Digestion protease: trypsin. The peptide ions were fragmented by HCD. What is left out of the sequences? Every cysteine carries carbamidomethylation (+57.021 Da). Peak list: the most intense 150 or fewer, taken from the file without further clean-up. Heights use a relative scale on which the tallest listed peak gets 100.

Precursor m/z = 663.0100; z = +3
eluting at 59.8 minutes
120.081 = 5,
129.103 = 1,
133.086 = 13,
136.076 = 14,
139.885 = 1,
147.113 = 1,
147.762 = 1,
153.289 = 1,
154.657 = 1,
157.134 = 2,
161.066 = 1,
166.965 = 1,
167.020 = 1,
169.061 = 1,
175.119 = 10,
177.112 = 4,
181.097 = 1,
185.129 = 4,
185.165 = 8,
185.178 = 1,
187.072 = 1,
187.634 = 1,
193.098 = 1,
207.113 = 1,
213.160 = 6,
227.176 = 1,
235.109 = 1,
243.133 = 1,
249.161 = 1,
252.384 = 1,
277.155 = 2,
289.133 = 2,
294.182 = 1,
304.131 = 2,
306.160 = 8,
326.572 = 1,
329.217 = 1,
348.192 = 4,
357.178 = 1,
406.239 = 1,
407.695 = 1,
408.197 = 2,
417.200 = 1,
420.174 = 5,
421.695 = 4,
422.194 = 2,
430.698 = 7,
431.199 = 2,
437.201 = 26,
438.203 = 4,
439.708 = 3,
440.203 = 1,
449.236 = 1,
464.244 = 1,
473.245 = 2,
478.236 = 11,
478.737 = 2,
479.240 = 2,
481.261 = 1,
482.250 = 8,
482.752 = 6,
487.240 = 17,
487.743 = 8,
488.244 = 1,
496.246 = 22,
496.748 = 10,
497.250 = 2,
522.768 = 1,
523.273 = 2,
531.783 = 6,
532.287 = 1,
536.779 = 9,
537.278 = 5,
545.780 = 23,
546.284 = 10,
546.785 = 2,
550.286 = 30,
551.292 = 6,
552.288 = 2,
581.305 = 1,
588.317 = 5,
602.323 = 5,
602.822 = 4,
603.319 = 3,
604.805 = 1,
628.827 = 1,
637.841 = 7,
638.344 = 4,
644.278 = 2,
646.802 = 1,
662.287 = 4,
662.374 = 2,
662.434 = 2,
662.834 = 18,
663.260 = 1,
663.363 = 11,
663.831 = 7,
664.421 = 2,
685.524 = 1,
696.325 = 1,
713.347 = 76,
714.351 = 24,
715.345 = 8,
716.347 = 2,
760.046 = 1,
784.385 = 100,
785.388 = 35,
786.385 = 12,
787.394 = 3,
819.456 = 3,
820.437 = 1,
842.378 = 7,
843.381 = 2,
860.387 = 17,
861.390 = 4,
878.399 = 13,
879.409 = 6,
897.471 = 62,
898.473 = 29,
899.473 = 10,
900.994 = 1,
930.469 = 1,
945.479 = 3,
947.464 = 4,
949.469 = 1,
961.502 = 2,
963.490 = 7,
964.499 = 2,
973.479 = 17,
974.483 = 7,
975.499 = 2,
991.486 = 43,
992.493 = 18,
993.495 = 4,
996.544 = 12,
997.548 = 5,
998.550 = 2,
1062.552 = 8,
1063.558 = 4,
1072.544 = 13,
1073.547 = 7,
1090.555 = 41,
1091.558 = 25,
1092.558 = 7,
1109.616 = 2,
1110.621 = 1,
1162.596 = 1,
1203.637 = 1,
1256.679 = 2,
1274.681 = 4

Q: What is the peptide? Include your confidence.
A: EGYSRSPTLVIAYLMMR, near certain

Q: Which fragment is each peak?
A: 175.12: y1; 306.16: y2; 437.20: y3; 550.29: y4; 713.35: y5; 357.18: y5 2+; 784.39: y6; 897.47: y7; 449.24: y7 2+; 996.54: y8; 1109.62: y9; 819.46: y14 2+; 187.07: b2; 878.40: b8; 439.71: b8 2+; 991.49: b9; 496.25: b9 2+; 1090.56: b10; 545.78: b10 2+; 1203.64: b11; 602.32: b11 2+; 1274.68: b12; 637.84: b12 2+; 289.13: y2-NH3; 420.17: y3-NH3; 696.33: y5-NH3; 169.06: b2-H2O; 860.39: b8-H2O; 430.70: b8-H2O 2+; 973.48: b9-H2O; 487.24: b9-H2O 2+; 1072.54: b10-H2O; 536.78: b10-H2O 2+; 963.49: a9; 157.13: int. IA-CO; 185.13: int. IA; 185.17: int. LV-CO; 207.11: int. AY-CO; 213.16: int. LV; 235.11: int. AY; 249.16: int. YL-CO; 277.16: int. YL; 348.19: int. IAY; 408.20: int. YLM; 136.08: imm. Y; 431.20: b8-H2O 2+ 13C; 438.20: y3 13C; 487.74: b9-H2O 2+ 13C; 488.24: b9-H2O 2+ 13C2; 496.75: b9 2+ 13C; 497.25: b9 2+ 13C2; 537.28: b10-H2O 2+ 13C; 546.28: b10 2+ 13C; 546.79: b10 2+ 13C2; 551.29: y4 13C; 602.82: b11 2+ 13C; 603.32: b11 2+ 13C2; 638.34: b12 2+ 13C; 714.35: y5 13C; 785.39: y6 13C; 786.39: y6 13C2; 787.39: y6 13C3; 861.39: b8-H2O 13C; 879.41: b8 13C; 898.47: y7 13C; 899.47: y7 13C2; 964.50: a9 13C; 974.48: b9-H2O 13C; 992.49: b9 13C; 993.50: b9 13C2; 997.55: y8 13C; 998.55: y8 13C2; 1073.55: b10-H2O 13C; 1091.56: b10 13C; 1092.56: b10 13C2; 1110.62: y9 13C

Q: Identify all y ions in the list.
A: y1, y2, y3, y4, y5, y6, y7, y8, y9 and y14.

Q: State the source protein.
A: Dual specificity protein phosphatase 3 (DUSP3, P51452), residues 126 to 142.